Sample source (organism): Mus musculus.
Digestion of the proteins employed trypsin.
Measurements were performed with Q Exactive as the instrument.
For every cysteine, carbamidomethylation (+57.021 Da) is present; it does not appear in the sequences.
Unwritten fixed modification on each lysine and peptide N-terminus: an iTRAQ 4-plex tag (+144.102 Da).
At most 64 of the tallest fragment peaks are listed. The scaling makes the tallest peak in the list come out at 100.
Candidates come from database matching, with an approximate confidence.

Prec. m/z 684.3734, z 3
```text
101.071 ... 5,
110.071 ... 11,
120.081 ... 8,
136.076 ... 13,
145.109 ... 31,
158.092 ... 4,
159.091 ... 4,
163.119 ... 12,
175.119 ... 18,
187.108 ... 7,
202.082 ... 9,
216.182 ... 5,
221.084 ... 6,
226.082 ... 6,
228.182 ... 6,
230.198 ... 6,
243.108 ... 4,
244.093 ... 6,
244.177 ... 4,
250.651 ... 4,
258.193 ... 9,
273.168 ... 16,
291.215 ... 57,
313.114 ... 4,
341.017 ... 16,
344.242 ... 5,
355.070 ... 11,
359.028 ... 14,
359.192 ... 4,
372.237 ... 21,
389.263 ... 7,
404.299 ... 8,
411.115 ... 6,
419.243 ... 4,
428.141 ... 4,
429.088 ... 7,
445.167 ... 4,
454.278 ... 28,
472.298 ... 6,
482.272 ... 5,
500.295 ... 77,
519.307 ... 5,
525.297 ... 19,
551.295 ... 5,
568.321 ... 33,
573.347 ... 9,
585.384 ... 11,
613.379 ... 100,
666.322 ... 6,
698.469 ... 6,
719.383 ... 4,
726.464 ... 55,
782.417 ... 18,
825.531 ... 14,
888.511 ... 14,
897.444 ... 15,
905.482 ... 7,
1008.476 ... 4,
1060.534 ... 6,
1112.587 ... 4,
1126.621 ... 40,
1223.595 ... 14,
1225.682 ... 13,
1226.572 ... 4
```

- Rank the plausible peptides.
  1. QVQLLVSNQDVDNYK (prob. 99%)

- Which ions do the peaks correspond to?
  613.379 (b4); 500.295 (b3); 291.215 (y1); 726.464 (b5); 568.321 (y3); 145.109 (tag ion); 454.278 (y2); 372.237 (b2); 782.417 (y5); 273.168 (b1); 897.444 (y6); 825.531 (b6); 136.076 (imm(Y)); 585.384 (a4); 202.082 (int(SN)); 187.108 (int(VS)); 666.322 (y4-NH3); 244.093 (int(QD)); 472.298 (a3); 698.469 (a5); 551.295 (y3-NH3); 344.242 (a2); 101.071 (imm(Q)); 1226.572 (y9); 1008.476 (y7-NH3); 243.108 (int(NQ)); 445.167 (int(SNQD))